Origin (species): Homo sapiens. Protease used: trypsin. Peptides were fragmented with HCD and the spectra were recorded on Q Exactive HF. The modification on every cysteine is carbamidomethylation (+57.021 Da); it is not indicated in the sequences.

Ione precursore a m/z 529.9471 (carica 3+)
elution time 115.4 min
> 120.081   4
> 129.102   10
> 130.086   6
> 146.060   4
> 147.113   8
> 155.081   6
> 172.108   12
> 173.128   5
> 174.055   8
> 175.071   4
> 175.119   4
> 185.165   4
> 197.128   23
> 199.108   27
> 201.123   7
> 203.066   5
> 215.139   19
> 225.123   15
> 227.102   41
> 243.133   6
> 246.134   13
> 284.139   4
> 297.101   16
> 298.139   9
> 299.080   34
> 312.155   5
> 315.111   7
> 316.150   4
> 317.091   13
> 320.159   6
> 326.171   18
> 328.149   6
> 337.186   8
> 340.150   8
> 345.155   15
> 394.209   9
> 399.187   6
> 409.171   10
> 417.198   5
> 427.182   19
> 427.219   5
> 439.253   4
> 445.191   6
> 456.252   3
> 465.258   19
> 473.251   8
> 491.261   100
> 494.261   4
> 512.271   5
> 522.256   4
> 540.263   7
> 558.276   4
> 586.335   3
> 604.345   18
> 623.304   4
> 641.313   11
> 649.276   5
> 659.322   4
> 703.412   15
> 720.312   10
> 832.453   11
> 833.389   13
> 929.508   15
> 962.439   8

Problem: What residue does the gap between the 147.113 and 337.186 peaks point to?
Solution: gap=190.073; residue=tryptophan (W) with oxidation to kynurenine; residue mass=190.074

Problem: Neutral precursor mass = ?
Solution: 1586.819 Da, where the mass equals 3 times (m/z − 1.00728).

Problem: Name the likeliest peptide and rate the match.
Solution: {"ELDSITPEVLPGW[+3.9949]K": "fairly confident"}

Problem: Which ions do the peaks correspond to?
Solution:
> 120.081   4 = unknown
> 129.102   10 = y1-H2O
> 130.086   6 = y1-NH3
> 146.060   4 = unknown
> 147.113   8 = y1
> 155.081   6 = internal PG
> 172.108   12 = unknown
> 173.128   5 = internal SI-CO
> 174.055   8 = unknown
> 175.071   4 = internal DS-CO
> 175.119   4 = unknown
> 185.165   4 = unknown
> 197.128   23 = unknown
> 199.108   27 = internal TP
> 201.123   7 = internal SI
> 203.066   5 = internal DS
> 215.139   19 = a2
> 225.123   15 = b2-H2O
> 227.102   41 = internal PE
> 243.133   6 = b2
> 246.134   13 = y4^2
> 284.139   4 = unknown
> 297.101   16 = unknown
> 298.139   9 = internal LDS-H2O
> 299.080   34 = unknown
> 312.155   5 = unknown
> 315.111   7 = unknown
> 316.150   4 = internal LDS
> 317.091   13 = unknown
> 320.159   6 = y2-NH3
> 326.171   18 = internal PEV
> 328.149   6 = internal TPE
> 337.186   8 = y2
> 340.150   8 = b3-H2O
> 345.155   15 = internal PGW[+3.9949]
> 394.209   9 = y3
> 399.187   6 = unknown
> 409.171   10 = unknown
> 417.198   5 = a4
> 427.182   19 = b4-H2O
> 427.219   5 = internal TPEV
> 439.253   4 = internal PEVL
> 445.191   6 = b4
> 456.252   3 = y8-H2O^2
> 465.258   19 = y8^2
> 473.251   8 = y4-H2O
> 491.261   100 = y4
> 494.261   4 = unknown
> 512.271   5 = unknown
> 522.256   4 = unknown
> 540.263   7 = b5-H2O
> 558.276   4 = b5
> 586.335   3 = unknown
> 604.345   18 = y5
> 623.304   4 = unknown
> 641.313   11 = b6-H2O
> 649.276   5 = unknown
> 659.322   4 = b6
> 703.412   15 = y6
> 720.312   10 = unknown
> 832.453   11 = y7
> 833.389   13 = unknown
> 929.508   15 = y8
> 962.439   8 = unknown

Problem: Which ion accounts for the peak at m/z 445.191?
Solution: At m/z 445.191 the ion is b4, which denotes the first 4 residues (ELDS), charge 1+.

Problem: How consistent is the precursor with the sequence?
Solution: The calculated m/z equals 529.9470; accordingly, the error equals +0.2 ppm.